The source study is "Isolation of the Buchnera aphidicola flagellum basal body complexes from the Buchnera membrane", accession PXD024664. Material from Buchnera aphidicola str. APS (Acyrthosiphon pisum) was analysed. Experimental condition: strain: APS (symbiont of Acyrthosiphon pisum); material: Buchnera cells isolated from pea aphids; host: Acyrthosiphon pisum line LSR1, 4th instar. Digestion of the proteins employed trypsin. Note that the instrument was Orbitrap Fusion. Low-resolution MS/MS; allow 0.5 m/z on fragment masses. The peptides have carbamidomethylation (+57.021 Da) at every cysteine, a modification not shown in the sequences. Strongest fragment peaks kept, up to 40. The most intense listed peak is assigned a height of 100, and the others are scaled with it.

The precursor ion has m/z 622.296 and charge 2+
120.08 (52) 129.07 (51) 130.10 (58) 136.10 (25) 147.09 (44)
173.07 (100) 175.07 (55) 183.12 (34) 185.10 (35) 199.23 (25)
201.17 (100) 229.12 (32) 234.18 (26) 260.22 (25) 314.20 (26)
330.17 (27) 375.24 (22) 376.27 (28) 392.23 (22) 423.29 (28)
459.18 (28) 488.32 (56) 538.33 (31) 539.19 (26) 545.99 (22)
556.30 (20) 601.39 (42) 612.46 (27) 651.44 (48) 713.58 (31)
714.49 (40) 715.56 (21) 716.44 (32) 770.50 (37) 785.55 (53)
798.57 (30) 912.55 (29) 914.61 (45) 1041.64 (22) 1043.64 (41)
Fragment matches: y1 +K 147.09 | y2 +I 260.22 | y3 +Y 423.29 | y4 +D 538.33 | y5 +I 651.44 | y6 +F 798.57 | y7 +N 912.55 | y8 +E 1041.64 | y1-H2O 129.07 | b2-H2O 185.10 | b3-H2O 314.20 | a2 175.07 | Imm-F 120.08 | Imm-Y 136.10
ID: DSENFIDYIK
Confidence in the match: 99%
Chemical formula: C56H82N12O20; Explained intensity: 33%; Observed mass: 1242.577 Da; Order not fixed by the main ion series: D1-S2